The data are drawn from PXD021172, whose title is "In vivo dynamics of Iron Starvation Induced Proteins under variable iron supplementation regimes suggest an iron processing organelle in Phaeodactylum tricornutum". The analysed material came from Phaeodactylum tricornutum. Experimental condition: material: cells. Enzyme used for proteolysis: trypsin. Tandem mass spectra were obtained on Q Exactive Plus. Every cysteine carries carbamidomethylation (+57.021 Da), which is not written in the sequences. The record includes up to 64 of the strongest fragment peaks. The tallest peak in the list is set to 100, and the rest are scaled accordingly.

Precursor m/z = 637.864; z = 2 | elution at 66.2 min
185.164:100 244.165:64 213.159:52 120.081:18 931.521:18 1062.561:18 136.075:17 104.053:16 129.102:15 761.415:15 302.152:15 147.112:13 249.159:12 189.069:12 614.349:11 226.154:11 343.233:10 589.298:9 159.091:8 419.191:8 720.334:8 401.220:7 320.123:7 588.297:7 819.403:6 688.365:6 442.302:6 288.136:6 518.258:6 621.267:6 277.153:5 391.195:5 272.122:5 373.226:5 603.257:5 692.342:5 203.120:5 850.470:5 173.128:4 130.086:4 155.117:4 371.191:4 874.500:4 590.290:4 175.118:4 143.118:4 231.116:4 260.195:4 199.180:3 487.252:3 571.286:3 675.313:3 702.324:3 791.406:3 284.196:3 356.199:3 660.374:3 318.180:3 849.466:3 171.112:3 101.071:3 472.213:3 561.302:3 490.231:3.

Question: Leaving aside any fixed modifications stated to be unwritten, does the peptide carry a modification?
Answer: No, none.

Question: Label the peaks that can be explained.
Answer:
y1 +K: 147.112
y2 +P: 244.165
y3 +V: 343.233
y4 +V: 442.302
y6 +GD: 614.349
y7 +F: 761.415
y8 +L: 874.500
y9 +G: 931.521
y10 +M: 1062.561
b2 +IV: 213.159
b4 +MG: 401.220
y1-H2O: 129.102
y1-NH3: 130.086
y2-H2O: 226.154
a2: 185.164
a4: 373.226
int(GL-CO): 143.118
int(GL): 171.112
int(MG): 189.069
int(VM-CO): 203.120
int(VM): 231.116
int(GDV): 272.122
int(VMG): 288.136
int(MGL): 302.152
int(GLF): 318.180
int(FGD): 320.123
int(GDVV): 371.191
int(FGDV): 419.191
immonium M: 104.053
immonium F: 120.081

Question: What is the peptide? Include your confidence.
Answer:
1. IVMGLFGDVVPK 0.99

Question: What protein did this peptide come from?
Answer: Peptidyl-prolyl cis-trans isomerase (PHATR_18458, B5Y4H4), residues 43 to 54.